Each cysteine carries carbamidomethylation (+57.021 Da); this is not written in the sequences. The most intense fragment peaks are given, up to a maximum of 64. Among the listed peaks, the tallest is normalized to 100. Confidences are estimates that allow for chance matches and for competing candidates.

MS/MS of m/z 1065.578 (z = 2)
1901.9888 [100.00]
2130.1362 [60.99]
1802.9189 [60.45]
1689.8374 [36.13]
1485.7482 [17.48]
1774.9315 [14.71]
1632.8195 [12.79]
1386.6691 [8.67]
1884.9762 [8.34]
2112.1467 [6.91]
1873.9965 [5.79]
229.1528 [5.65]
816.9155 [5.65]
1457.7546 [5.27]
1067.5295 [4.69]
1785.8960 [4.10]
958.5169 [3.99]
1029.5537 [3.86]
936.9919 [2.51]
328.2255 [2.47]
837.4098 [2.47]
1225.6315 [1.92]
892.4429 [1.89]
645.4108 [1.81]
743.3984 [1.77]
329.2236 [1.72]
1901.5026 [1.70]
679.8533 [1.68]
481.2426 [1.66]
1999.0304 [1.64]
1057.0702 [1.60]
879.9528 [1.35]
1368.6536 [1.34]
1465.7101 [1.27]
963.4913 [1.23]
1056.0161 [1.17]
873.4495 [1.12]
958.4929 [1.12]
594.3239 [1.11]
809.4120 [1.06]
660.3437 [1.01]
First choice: TELHLNHLAENNVFGIVPL [almost certain, 99%]
Mods: none | Calculated monoisotopic mass: 2129.1269 Da | Intensity explained: 90% | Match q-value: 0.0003 | Source protein: Unconventional myosin-XVIIIa (Myo18a, Q9JMH9) | Organism: Mus musculus | Termini: one end was not made by the enzyme
Assigned peaks:
y_2+	229.1528
y_3+	328.2255
b_4+	481.2426
b_5+	594.3239
b_8+	958.5169
b_9+	1029.5537
b_12+	1386.6691
b_13+	1485.7482
b_14+	1632.8195
b_14++	816.9155
b_15+	1689.8374
b_16+	1802.9189
b_17+	1901.9888
b_18+	1999.0304
b_12-H2O+	1368.6536
b_16-NH3+	1785.8960
b_17-NH3+	1884.9762
a_13+	1457.7546
a_16+	1774.9315
a_17+	1873.9965
prec-NH3++	1057.0702
prec+	2130.1362

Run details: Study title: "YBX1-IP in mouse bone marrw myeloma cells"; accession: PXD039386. Organism of origin: Mus musculus. Sample details: material: bone marrow myeloma cells; treatment: immunoprecipitation with anti-YBX1 antibody; extract: YBX1 immunoprecipitate, in-gel trypsin digest. Digestion of the proteins employed trypsin. Precursors were fragmented using CID; instrument: Q Exactive HF.